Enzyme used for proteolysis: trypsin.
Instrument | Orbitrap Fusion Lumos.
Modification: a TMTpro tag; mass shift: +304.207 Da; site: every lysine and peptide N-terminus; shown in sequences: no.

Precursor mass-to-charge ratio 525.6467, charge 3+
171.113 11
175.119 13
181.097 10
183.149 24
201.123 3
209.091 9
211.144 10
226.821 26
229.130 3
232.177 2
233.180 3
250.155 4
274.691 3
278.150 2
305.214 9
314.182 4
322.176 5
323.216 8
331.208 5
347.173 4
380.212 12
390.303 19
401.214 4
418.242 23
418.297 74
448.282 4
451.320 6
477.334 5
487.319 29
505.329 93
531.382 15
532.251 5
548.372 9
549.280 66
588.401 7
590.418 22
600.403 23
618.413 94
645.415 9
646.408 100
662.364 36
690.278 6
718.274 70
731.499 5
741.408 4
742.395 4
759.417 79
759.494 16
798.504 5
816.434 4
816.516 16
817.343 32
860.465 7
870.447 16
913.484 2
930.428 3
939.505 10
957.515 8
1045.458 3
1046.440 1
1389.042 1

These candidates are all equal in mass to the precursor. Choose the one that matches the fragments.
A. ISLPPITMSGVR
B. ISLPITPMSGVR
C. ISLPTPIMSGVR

ISLPTPIMSGVR, candidate C. Compare the matched b and y ions: 9 for A, 9 for B and 13 for C.

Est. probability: 99%
Peak assignments: 175.119: y1, 183.149: int LP-CO, 201.123: int SL, 211.144: int LP, 305.214: tag ion, 314.182: y3-NH3, 331.208: y3, 380.212: y7 2+, 390.303: a1, 401.214: y4-NH3, 418.242: y4, 418.297: b1, 477.334: a2, 487.319: b2-H2O, 505.329: b2, 532.251: y5-NH3, 549.280: y5, 590.418: a3, 600.403: b3-H2O, 618.413: b3, 662.364: y6, 741.408: y7-H2O, 742.395: y7-NH3, 759.417: y7, 798.504: b5-H2O, 816.516: b5, 860.465: y8, 939.505: y9-H2O, 957.515: y9